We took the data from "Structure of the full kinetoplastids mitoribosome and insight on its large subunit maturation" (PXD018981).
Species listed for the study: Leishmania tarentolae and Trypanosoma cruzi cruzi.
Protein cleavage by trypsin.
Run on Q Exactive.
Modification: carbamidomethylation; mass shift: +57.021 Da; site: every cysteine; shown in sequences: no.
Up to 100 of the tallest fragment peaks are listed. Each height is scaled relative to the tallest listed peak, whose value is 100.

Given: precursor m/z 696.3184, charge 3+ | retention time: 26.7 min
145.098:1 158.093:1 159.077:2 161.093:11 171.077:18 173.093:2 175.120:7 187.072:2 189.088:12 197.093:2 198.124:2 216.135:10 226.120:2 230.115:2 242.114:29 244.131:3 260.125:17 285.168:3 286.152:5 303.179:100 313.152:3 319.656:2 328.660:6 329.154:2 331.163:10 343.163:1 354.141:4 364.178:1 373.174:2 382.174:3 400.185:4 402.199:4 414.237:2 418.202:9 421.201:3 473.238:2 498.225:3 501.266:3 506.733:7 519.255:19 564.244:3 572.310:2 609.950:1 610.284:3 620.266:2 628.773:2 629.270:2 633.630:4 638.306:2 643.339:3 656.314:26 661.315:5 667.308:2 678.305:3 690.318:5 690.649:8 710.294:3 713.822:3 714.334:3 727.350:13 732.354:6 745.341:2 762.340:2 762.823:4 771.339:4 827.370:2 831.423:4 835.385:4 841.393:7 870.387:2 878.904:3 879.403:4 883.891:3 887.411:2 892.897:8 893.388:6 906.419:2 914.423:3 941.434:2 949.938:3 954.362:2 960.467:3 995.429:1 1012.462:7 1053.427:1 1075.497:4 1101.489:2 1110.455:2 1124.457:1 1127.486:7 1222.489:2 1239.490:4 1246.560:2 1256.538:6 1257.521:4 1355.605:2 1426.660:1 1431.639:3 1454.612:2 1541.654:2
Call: STAASKDAVEDGNNAHTDQR (confident, 99%)
Precursor mass error: +1.1 ppm | Backbone bonds with an ion: 17 of 19 | Species: Leishmania tarentolae | Precursor neutral mass: 2085.933 Da
Annotation:
y_2: 303.179
b_3-H2O: 242.114
y_5: 656.314
y_4: 519.255
b_2-H2O: 171.077
b_3: 260.125
y_6: 727.350
b_2: 189.088
a_2: 161.093
internal SK: 216.135
b_4: 331.163
y_3: 418.202
precursor-NH3+++: 690.649
b_18++: 892.897
y_1: 175.120
y_9++: 506.733
y_9: 1012.462
y_7: 841.393
y_10: 1127.486
b_8: 732.354
y_11: 1256.538
y_5++: 328.660
b_7: 661.315
y_2-NH3: 286.152
precursor-H2O+++: 690.318
b_9: 831.423
y_11-NH3: 1239.490
b_11: 1075.497
y_14++: 771.339
internal HTD: 354.141
internal ASKD: 402.199
y_16++ isotope: 879.403
b_17++: 835.385
b_5-H2O: 400.185
y_18+++: 633.630
y_14-NH3++: 762.823
b_4-H2O: 313.152
y_13++: 713.822
y_2-H2O: 285.168
internal KD: 244.131
y_10++: 564.244
y_16++: 878.904
y_18++: 949.938
y_12++: 678.305
y_17++: 914.423
y_9-NH3++: 498.225
b_18-H2O++: 883.891
b_10: 960.467
y_17+++ isotope: 610.284
b_15: 1431.639
y_7++: 421.201
internal DA: 187.072
y_11++ isotope: 629.270
y_11++: 628.773
internal AS: 159.077
y_12: 1355.605
internal AAS: 230.115
y_5-H2O++: 319.656
y_19+++: 667.308
b_13: 1246.560
y_5-H2O: 638.306
internal KDAV: 414.237
y_18-NH3++: 941.434
y_16-NH3++: 870.387
internal TA: 173.093
internal SK-H2O: 198.124
y_10-NH3: 1110.455
y_14: 1541.654
y_14-H2O++: 762.340
y_6++: 364.178
y_17+++: 609.950
y_9-NH3: 995.429
internal TA-CO: 145.098
y_1-NH3: 158.093